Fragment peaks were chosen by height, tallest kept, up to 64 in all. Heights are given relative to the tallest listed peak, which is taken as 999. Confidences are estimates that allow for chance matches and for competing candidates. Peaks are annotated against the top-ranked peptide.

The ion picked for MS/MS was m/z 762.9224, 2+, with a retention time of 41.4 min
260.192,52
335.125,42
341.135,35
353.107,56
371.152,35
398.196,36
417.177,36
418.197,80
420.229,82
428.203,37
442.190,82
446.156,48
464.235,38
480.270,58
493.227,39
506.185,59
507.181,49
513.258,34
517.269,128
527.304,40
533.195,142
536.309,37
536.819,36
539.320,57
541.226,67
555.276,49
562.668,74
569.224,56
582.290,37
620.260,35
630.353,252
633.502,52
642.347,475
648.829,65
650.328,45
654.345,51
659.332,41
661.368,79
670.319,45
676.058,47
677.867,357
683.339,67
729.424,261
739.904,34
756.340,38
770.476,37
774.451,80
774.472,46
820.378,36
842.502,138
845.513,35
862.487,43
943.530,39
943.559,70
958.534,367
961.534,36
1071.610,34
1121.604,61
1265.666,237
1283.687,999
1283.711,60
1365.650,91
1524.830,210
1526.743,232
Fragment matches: y4 418.197, int(PDQT) 442.190, y5 517.269, y10-H2O++ 527.304, y10++ 536.309, int(PDQTL) 555.276, b6 582.290, y6 630.353, y12++ 642.347, int(PDQTLV) 654.345, y13++ 677.867, b7 683.339, y7 729.424, y8 842.502, y9 943.559, y10 1071.610, y12-H2O 1265.666, y12 1283.687, precursor 1524.830
Sequence: GLAPDQTLVLVN(deam)GAR, probable
Theoretical neutral mass: 1523.8308 Da | Mass error: -0.3 ppm | Explained intensity: 56% | Taxon: Caulobacter vibrioides | Measured neutral mass: 1523.830 Da

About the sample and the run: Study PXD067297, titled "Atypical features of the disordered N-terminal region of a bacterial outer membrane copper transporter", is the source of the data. Species of origin: Caulobacter vibrioides NA1000. Sample conditions: strain: NA1000; medium: PYE. Cleavage enzyme: trypsin. Mass spectrometer: timsTOF Pro.